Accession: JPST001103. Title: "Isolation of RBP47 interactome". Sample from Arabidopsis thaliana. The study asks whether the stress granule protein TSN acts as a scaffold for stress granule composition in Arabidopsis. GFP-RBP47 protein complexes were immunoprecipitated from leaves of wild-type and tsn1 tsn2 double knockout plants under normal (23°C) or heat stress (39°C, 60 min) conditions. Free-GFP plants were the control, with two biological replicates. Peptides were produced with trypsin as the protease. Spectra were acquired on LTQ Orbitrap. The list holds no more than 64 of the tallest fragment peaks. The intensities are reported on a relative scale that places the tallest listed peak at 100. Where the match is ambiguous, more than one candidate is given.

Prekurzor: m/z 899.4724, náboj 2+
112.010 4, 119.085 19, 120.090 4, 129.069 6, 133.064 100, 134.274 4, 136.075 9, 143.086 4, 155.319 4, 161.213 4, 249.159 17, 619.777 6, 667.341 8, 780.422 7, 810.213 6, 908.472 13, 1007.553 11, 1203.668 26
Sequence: LYGSSSPVVQLTASNFK [90%]
Theoretical neutral mass: 1796.9309 Da; Explained intensity: 36%; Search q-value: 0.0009; Species: Arabidopsis thaliana; Observed mass: 1796.930 Da; Termini: one end was not made by the enzyme; Order taken from the database: L1-S6, P7-V8, T12-K17
Marked peaks: 667.341 is y6, 780.422 is y7, 908.472 is y8, 1007.553 is y9, 1203.668 is y11, 249.159 is a2, 136.075 is imm Y